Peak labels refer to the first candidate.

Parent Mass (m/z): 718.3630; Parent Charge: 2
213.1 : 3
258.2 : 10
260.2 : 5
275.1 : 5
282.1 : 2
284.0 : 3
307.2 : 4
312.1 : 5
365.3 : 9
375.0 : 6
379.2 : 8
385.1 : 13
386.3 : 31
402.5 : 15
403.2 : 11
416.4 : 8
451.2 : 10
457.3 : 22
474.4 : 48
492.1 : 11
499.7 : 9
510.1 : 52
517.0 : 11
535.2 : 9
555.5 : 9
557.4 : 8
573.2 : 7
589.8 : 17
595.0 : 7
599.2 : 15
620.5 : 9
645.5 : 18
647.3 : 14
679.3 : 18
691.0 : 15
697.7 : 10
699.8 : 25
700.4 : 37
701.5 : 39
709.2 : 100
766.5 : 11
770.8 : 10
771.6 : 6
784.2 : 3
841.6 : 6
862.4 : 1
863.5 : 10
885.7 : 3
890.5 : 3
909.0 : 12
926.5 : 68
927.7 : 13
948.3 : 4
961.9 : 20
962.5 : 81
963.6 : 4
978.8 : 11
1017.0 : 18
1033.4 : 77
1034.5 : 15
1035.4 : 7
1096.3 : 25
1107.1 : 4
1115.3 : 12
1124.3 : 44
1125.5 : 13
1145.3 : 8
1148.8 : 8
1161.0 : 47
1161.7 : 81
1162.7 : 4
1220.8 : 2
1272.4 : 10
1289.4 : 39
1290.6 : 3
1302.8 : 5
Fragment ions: 275.1: y(2)+ +QQ, 474.4: y(4)+ +AQ, 573.2: y(5)+ +V, 701.5: y(6)+ +Q, 926.5: y(8)+ +PQ, 1124.3: y(10)+ +PT, 312.1: b(3)+ +APE[+14.0157], 510.1: b(5)+ +PT, 863.5: b(8)+ +PQQ, 962.5: b(9)+ +V, 1033.4: b(10)+ +A, 1161.7: b(11)+ +Q, 258.2: y(2)-NH3+, 385.1: y(3)-H2O+, 555.5: y(5)-H2O+, 492.1: b(5)-H2O+, 709.2: precursor-H2O++, 927.7: y(8)+ M+1, 963.6: b(9)+ M+1, 1034.5: b(10)+ M+1, 1125.5: y(10)+ M+1, 1162.7: b(11)+ M+1
Rank 1: APE[+14.0157]PTPQQVAQQQ
Estimated confidence: 85%
Alternatives: none of these, 15%
Modified residues: methylation on E3
Molecular formula: C61H98N18O22
Theoretical neutral mass: 1434.7103 Da
Precursor neutral mass: 1434.711 Da
Order taken from the database: A1-E3, P4-T5, P6-Q7

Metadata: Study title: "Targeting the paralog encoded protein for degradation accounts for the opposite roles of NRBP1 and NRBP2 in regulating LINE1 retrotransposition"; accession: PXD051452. Organism: Homo sapiens. Conditions of this sample: strain: MCF-7; material: cells; extract: immunoprecipitate, in-gel trypsin digest. Proteolytic enzyme: trypsin. Fragments were measured at unit resolution, so match them within 0.5 m/z.